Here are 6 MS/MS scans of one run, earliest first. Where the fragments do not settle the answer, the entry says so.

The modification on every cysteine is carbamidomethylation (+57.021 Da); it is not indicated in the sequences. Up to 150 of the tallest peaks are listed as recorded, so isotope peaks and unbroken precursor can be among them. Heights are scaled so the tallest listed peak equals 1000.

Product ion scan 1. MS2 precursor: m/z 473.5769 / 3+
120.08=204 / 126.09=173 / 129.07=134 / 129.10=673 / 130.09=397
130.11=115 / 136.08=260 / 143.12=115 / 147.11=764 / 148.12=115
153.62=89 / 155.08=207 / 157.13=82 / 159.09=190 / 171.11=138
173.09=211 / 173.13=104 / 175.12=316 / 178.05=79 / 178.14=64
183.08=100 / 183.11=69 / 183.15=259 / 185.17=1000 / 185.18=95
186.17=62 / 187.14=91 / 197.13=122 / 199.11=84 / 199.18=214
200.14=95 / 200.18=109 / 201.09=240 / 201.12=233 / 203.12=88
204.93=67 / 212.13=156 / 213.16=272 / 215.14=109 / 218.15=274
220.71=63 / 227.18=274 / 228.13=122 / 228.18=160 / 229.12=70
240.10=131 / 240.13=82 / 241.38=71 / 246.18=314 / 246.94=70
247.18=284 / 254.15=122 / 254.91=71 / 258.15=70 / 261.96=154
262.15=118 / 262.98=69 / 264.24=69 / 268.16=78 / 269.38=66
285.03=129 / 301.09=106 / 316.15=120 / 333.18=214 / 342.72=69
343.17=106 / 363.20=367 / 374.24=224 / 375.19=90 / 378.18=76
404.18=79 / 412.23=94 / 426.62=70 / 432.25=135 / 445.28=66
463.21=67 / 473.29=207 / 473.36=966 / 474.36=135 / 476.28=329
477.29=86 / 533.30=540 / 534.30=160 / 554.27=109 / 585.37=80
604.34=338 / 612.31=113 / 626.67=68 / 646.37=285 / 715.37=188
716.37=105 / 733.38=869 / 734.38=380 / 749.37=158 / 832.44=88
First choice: TPLTAWHEAHGAK
Confidence: fairly high
Precursor mass error: -1.0 ppm | Bonds covered: 7 of 12 | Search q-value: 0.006 | Observed mass: 1417.709 Da | Order not fixed by the main ion series: T1-P2, T4-W6, E8-A9, H10-G11
Peak labels: y1 +K = 147.11, y2 +A = 218.15, y4 +HG = 412.23, y6 +EA = 612.31, y7 +H = 749.37, y7++ = 375.19, y10++ +TAW = 554.27, b2 +TP = 199.11, y1-H2O = 129.10, y1-NH3 = 130.09, y2-H2O = 200.14, y2-NH3 = 201.12, a2 = 171.11, imm W = 159.09, y1-H2O iso1 = 130.11, y1 iso1 = 148.12

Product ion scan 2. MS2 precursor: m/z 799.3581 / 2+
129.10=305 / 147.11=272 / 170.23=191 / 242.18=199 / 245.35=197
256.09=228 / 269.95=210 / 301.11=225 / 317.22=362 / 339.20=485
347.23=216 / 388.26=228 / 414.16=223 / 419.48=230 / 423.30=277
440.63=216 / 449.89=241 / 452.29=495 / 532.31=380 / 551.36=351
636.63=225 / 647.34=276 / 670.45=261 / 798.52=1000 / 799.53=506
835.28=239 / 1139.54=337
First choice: GSENATNNYDGSAGIK
Confidence: fairly high
Precursor mass error: +0.0 ppm | Bonds covered: 6 of 15 | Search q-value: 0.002 | Observed mass: 1596.702 Da | Order not fixed by the main ion series: G1-A5, T6-Y9, G11-S12, G14-I15
Peak labels: y1 +K = 147.11, y3 +GI = 317.22, y4 +A = 388.26, y6 +GS = 532.31, y7 +D = 647.34, y11 = 1139.54, y1-H2O = 129.10, b3-H2O = 256.09

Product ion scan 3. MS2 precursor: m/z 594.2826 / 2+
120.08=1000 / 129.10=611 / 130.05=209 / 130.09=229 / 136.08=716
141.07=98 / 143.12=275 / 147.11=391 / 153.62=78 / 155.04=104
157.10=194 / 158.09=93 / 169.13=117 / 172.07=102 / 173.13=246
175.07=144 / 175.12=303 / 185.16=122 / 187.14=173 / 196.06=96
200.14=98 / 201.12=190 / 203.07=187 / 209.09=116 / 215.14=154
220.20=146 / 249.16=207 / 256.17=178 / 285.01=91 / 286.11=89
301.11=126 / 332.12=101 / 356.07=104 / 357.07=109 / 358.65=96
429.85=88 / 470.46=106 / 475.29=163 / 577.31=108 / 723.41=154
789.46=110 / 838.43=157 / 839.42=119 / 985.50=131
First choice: DSFDFTGTGIK
Confidence: fairly high
Precursor mass error: +0.0 ppm | Bonds covered: 5 of 10 | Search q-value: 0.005 | Observed mass: 1186.551 Da | Order not fixed by the main ion series: D1-S2, F5-T6, G7-I10
Peak labels: y1 +K = 147.11, y5 = 475.29, y7 +FT = 723.41, y8 +D = 838.43, y9 +F = 985.50, b2 +DS = 203.07, y1-H2O = 129.10, y1-NH3 = 130.09, b3-H2O = 332.12, a2 = 175.07, imm F = 120.08

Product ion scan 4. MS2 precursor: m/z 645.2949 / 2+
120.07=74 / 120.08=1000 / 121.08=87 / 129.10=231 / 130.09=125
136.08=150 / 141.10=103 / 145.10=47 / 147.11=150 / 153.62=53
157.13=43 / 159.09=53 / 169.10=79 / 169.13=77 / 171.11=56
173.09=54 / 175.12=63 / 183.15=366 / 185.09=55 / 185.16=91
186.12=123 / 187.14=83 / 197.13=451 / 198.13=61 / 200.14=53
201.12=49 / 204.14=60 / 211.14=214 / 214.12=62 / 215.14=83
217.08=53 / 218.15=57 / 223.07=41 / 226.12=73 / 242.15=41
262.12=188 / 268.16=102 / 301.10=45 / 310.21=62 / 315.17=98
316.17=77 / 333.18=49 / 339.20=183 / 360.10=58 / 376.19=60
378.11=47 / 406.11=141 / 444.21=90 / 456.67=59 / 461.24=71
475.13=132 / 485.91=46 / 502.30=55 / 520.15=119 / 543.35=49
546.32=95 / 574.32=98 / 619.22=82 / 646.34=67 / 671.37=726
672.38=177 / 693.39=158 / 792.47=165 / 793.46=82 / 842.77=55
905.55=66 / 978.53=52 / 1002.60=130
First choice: no reliable match
Observed mass: 1288.575 Da

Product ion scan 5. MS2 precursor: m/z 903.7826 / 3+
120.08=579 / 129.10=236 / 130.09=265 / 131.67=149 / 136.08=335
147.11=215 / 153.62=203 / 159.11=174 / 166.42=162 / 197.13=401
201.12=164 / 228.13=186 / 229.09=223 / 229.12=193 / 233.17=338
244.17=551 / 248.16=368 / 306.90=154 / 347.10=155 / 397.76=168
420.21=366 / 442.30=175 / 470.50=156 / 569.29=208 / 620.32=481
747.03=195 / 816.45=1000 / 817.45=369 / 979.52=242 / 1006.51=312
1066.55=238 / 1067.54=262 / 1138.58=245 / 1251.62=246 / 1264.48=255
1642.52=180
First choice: FLNNDLQGQSVEINASYPVSLGDTK
Confidence: fairly high
Precursor mass error: -1.2 ppm | Bonds covered: 9 of 24 | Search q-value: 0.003 | Observed mass: 2708.326 Da | Order not fixed by the main ion series: F1-I13, P18-V19, S20-L21, G22-D23
Peak labels: y1 +K = 147.11, y2 +T = 248.16, y4 +GD = 420.21, y6 +SL = 620.32, y8 +PV = 816.45, y9 +Y = 979.52, y10 +S = 1066.55, y11++ +A = 569.29, y12 +N = 1251.62, y1-H2O = 129.10, y1-NH3 = 130.09, a2 = 233.17, int. PV = 197.13, int. SL = 201.12, int. LN = 228.13, int. NN = 229.09, int. DL = 229.12, imm F = 120.08, imm Y = 136.08, y8 iso1 = 817.45, y10 iso1 = 1067.54

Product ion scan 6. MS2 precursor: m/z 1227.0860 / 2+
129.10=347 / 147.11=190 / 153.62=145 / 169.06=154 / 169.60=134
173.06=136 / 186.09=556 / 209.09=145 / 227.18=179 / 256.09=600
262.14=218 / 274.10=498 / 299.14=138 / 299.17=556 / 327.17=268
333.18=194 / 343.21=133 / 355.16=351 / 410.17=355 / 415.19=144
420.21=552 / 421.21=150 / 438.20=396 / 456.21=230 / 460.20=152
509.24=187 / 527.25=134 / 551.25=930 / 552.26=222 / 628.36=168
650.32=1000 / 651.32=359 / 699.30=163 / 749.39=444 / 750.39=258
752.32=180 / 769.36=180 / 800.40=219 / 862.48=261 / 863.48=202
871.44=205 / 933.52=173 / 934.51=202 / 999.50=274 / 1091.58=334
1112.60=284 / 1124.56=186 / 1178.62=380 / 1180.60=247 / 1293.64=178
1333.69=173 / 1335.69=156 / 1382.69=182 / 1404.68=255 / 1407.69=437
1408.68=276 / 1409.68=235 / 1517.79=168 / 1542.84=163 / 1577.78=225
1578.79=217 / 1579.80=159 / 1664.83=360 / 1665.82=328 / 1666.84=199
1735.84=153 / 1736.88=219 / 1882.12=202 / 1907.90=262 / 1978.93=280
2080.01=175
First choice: no confident match
Observed mass: 2452.157 Da

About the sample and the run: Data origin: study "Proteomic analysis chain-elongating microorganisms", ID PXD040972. Sample conditions: organism: Clostridium kluyveri-dominated enrichment culture; material: cell pellet; medium: mineral medium. Enzyme: trypsin. For these measurements the instrument was Q Exactive and fragmentation was done by HCD.